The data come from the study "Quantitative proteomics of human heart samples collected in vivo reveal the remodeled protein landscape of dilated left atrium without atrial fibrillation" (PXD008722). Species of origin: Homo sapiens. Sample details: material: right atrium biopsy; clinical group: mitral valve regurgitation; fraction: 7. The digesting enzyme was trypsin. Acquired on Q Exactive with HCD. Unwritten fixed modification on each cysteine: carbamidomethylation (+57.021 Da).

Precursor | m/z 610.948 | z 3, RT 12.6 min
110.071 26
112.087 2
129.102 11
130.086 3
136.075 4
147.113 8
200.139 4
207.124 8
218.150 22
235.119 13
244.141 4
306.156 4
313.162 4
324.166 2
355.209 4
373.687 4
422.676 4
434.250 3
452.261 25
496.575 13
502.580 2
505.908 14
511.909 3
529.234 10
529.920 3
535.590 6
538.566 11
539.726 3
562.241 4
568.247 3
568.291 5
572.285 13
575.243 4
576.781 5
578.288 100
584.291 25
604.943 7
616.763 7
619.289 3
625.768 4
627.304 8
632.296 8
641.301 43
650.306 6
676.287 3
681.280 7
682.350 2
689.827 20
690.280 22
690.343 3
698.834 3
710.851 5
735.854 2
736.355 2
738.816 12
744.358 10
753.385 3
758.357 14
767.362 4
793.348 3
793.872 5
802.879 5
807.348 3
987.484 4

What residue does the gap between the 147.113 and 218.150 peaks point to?
The gap is 71.037, which matches alanine (A), residue mass 71.037.

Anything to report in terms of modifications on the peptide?
Yep: phosphorylation on S3.

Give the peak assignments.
[(147.113, "y1 +K"), (218.150, "y2 +A"), (355.209, "y3 +H"), (452.261, "y4 +P"), (682.350, "y6 +TE"), (753.385, "y7 +A"), (987.484, "y9 +AY"), (710.851, "y12(2+) +NYR"), (244.141, "b2 +RS"), (422.676, "b6(2+)"), (539.726, "b8(2+) +AY"), (575.243, "b9(2+) +A"), (625.768, "b10(2+) +T"), (738.816, "b12(2+) +EP"), (807.348, "b13(2+) +H"), (129.102, "y1-H2O"), (130.086, "y1-NH3"), (200.139, "y2-H2O"), (434.250, "y4-H2O"), (736.355, "y7-NH3"), (313.162, "b3-H3PO4"), (373.687, "b6-H3PO4(2+)"), (576.781, "b10-H3PO4(2+)"), (616.763, "b10-H2O(2+)"), (641.301, "b11-H3PO4(2+)"), (681.280, "b11-H2O(2+)"), (689.827, "b12-H3PO4(2+)"), (758.357, "b13-H3PO4(2+)"), (793.872, "b14-H3PO4(2+)"), (578.288, "parent-H3PO4(3+)"), (604.943, "parent-H2O(3+)"), (207.124, "int PH-CO"), (235.119, "int PH"), (306.156, "int PHA"), (110.071, "H immonium"), (112.087, "R-NH3 immonium"), (136.075, "Y immonium")]

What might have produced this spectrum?
RSS(+79.97)NYRAYATEPHAK (95%)

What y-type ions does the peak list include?
y1, y2, y3, y4, y6, y7, y9 and y12.

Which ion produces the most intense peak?
m/z: 578.288 | Ion: parent-H3PO4(3+) | Description: the whole peptide after loss of phosphoric acid